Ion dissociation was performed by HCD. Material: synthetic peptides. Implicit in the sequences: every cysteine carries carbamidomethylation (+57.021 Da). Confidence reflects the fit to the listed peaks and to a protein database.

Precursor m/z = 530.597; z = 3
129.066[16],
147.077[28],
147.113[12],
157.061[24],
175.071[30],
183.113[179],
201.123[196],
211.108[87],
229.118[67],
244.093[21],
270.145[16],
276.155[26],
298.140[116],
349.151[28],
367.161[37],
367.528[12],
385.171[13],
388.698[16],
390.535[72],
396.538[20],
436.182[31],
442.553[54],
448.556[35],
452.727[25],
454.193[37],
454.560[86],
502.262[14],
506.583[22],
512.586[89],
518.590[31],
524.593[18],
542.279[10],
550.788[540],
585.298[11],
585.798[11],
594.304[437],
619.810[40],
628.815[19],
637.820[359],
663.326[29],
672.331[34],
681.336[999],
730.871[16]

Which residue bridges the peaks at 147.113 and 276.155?
Spacing 129.042 -> glutamate (E), residue mass 129.043.

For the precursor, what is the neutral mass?
It comes to 1588.769 Da, via (m/z − 1.00728) × 3.

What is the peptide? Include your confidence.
{"EVSSSPVQRQSEEK": "confident"}

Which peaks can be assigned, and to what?
147.08 → int SS-CO
147.11 → y1
157.06 → int SS-H2O
175.07 → int SS
201.12 → a2
211.11 → b2-H2O
229.12 → b2
276.16 → y2
298.14 → b3-H2O
385.17 → b4-H2O
388.70 → y6++
452.73 → y7++
454.56 → y12+++
502.26 → y8++
524.59 → precursor-H2O+++
542.28 → y9-NH3++
550.79 → y9++
585.30 → y10-H2O++
585.80 → y10-H2O++ 13C
594.30 → y10++
628.82 → y11-H2O++
637.82 → y11++
672.33 → y12-H2O++
681.34 → y12++
730.87 → y13++